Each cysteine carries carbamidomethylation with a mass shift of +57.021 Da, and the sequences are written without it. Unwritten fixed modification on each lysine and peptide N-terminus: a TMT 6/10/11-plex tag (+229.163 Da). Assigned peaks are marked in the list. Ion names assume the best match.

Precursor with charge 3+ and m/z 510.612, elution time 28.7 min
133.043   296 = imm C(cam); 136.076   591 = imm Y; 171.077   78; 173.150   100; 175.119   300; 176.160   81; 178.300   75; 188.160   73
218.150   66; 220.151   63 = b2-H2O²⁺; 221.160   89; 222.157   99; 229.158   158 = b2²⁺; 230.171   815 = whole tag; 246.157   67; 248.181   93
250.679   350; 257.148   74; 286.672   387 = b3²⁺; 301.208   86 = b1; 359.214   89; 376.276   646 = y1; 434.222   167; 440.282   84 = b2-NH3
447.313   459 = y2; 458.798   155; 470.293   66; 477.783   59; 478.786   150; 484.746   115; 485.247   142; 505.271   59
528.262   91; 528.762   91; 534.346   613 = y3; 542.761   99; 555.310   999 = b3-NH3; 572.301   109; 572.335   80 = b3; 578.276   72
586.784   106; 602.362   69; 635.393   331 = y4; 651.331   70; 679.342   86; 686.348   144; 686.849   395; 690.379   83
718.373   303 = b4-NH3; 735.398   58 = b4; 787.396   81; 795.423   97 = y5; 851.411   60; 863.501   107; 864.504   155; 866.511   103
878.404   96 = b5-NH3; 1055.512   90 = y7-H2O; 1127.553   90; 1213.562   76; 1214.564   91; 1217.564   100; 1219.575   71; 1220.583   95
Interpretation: ARDYCTSAK
Estimated confidence: 99%
Could also be: -
Calculated monoisotopic mass: 1528.8074 Da | Backbone bonds with an ion: 8 of 8 | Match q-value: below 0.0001 | Order not shown by the fragments: none

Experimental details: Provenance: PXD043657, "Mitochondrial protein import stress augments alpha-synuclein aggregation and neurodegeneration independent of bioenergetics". The sample was obtained from Mus musculus. Sample details: material: spinal cord, Triton X-100 insoluble fraction; extract: 0.5% Triton X-100 insoluble fraction. Protease used: trypsin. What were the spectra measured on? Orbitrap Fusion Lumos.